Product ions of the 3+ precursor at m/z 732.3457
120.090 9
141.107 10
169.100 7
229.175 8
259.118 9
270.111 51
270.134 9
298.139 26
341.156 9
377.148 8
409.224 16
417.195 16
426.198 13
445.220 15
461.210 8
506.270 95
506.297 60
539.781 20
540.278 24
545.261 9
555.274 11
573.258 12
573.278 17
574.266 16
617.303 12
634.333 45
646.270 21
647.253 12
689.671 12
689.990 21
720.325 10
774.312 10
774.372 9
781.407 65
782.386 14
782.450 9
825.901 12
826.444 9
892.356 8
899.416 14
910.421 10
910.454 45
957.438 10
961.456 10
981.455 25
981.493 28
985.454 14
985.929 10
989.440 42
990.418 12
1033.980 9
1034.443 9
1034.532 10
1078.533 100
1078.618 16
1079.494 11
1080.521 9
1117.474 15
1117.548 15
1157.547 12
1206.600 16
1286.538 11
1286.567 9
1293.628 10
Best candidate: GAPGDFGGDKSGAPAEFQPSFR (secure)
Mods: none
Chemical formula: C97H139N27O32
Calculated monoisotopic mass: 2194.0079 Da
Explained intensity: 56%
Precursor neutral mass: 2194.015 Da
Order taken from the database: G1-A2, G4-D5, G7-D9, G12-A13, S20-R22
Peak annotations: 1078.533 is y(9), 506.270 is y(4), 781.407 is y(6), 270.111 is int PGD, 634.333 is y(5), 910.454 is y(7), 989.440 is b(11), 981.493 is y(8), 298.139 is int PAE, 540.278 is y(9)²⁺ iso1, 539.781 is y(9)²⁺, 1206.600 is y(11), 409.224 is y(3), 1117.474 is b(13), 899.416 is y(17)²⁺, 985.454 is y(19)²⁺, 617.303 is y(5)-NH3, 825.901 is y(16)²⁺, 1293.628 is y(12), 774.312 is b(9), 1033.980 is y(20)²⁺, 377.148 is int GDFG, 169.100 is int AP

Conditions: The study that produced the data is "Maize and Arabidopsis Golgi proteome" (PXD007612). Species listed for the study: Arabidopsis thaliana and Zea mays. Peptides were generated by digestion with trypsin. The spectra were recorded on TripleTOF 5600.